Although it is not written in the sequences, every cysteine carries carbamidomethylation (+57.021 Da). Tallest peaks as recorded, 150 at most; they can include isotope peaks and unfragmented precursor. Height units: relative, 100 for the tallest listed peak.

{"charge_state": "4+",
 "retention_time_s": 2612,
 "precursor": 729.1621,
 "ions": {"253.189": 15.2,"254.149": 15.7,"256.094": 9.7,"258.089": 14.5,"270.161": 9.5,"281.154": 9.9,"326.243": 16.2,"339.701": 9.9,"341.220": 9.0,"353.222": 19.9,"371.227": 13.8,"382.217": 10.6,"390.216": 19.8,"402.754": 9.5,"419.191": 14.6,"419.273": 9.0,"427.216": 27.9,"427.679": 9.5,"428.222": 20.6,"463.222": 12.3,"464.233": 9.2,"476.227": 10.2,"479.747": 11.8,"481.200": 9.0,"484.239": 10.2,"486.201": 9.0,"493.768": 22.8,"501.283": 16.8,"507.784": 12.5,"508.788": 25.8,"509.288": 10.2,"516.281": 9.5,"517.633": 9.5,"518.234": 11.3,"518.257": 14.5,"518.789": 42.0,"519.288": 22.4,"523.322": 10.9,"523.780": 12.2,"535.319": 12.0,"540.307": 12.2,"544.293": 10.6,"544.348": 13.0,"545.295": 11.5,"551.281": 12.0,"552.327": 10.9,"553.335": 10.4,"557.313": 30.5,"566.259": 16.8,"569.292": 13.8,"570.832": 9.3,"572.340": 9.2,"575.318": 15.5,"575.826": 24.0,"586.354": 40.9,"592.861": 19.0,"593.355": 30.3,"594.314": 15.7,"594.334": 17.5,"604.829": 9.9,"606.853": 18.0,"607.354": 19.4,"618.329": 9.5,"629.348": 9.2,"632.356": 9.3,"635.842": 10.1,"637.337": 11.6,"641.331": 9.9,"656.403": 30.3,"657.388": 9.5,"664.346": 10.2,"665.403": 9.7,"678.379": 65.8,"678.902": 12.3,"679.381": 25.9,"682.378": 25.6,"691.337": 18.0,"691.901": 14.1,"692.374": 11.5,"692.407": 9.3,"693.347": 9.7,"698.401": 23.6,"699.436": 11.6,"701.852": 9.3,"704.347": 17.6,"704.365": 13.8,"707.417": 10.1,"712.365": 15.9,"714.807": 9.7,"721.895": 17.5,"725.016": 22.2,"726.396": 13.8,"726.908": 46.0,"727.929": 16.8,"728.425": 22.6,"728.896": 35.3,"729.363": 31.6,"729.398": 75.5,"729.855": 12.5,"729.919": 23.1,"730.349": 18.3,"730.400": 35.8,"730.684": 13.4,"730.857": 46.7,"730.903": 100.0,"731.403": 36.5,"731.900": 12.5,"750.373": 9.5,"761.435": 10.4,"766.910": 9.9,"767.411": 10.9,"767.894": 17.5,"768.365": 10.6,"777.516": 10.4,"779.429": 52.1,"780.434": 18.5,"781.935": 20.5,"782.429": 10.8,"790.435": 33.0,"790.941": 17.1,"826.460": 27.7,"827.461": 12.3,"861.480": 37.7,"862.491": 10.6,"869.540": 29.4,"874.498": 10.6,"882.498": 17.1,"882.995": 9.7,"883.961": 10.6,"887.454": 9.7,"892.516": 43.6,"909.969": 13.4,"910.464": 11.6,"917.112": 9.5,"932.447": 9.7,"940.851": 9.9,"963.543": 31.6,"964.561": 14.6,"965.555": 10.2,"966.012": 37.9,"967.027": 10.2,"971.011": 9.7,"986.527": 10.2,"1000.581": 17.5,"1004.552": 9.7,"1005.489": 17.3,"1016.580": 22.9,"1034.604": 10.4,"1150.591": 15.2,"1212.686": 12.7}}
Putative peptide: LLVPIHDLDPVVAAPLTDAALTPYSAIK, fairly high, 90%
Mods: none | Chemical formula: C136H221N31O39 | Error: -2.4 ppm | Explained intensity: 29% | Stretches of unproven order: L1-V3, P4-D9, V12-A13, L16-T17, P23-K28
Fragment assignments: b3+ (326.243), y6++ (339.701), int(VVAA) (341.220), y7++ (390.216), int(PYSA) (419.191), int(PLTD) (427.216), int(HDLD) (481.200), b9++ (508.788), b9++ isotope (509.288), b10++ (557.313), int(PLTDAA) (569.292), y11++ (575.318), b11++ (606.853), b11++ isotope (607.354), y6+ (678.379), y6+ isotope (679.381), y13++ (682.378), int(PIHDLD) (691.337), b13++ (691.901), b13++ isotope (692.407), y14-H2O++ (721.895), y14++ (730.903), y14++ isotope (731.403), y14++ 2nd isotope (731.900), y7+ (779.429), y7+ isotope (780.434), y8-H2O+ (874.498), y8+ (892.516), y9+ (963.543), b19-H2O++ (967.027), b9+ (1016.580), y10+ (1034.604), b11+ (1212.686)

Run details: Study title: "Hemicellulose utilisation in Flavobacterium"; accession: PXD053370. Sample: Flavobacterium sp. F52. Whole-cell proteomics of Flavobacterium strains grown on xyloglucan versus glucose as sole carbon source to identify the machinery for xyloglucan utilisation. Triplicate cultures were compared by label-free quantification, revealing an induced polysaccharide utilisation locus (XyGUL). Recorded for this sample: strain: DSM2064 (UW101); material: whole cells; medium: minimal A medium with xyloglucan. Proteins were proteolysed with trypsin. Note that the instrument was Orbitrap Fusion.